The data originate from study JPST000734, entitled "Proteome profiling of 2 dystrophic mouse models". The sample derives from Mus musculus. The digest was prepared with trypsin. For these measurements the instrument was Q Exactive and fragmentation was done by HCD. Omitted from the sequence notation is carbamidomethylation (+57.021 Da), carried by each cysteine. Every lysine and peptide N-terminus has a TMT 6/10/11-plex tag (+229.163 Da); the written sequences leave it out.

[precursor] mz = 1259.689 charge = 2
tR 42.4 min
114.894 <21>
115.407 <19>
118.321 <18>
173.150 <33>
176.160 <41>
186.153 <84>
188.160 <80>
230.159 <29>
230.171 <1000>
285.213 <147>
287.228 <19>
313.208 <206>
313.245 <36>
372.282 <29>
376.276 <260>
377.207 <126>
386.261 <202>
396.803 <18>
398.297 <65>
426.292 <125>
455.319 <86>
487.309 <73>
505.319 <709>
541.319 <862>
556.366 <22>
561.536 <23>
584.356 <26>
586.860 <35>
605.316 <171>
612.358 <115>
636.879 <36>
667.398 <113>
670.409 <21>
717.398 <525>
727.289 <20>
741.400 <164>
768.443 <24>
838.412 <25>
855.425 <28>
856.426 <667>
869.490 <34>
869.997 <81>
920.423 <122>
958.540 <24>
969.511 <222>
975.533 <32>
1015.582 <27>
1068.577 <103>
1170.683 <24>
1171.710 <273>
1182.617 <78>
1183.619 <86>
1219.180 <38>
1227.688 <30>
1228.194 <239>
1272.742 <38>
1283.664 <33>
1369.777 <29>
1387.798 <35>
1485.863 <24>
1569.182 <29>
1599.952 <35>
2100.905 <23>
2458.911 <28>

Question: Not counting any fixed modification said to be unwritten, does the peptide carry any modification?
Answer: Yep: oxidation on M1.

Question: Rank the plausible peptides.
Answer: M(+15.99)LDAEDIVNTPKPDEK
Assignment confidence: 0.99
Also possible: -

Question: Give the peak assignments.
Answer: 230.171 = tag ion, 376.276 = y1, 377.207 = b1, 426.292 = b2-CH4SO, 487.309 = y2-H2O, 505.319 = y2, 541.319 = b3-CH4SO, 556.366 = int TPK, 605.316 = b3, 612.358 = b4-CH4SO, 667.398 = int PKPD, 670.409 = int NTPK, 717.398 = y4, 741.400 = b5-CH4SO, 856.426 = b6-CH4SO, 920.423 = b6, 969.511 = b7-CH4SO, 1068.577 = b8-CH4SO, 1171.710 = y6, 1182.617 = b9-CH4SO, 1183.619 = b9-CH4SO isotope, 1227.688 = precursor-CH4SO²⁺, 1283.664 = b10-CH4SO, 1369.777 = y8-NH3, 1485.863 = y9

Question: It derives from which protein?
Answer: Alpha-actinin-3 (Actn3, O88990), residues 234 to 249.

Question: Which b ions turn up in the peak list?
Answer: b1, b3 and b6.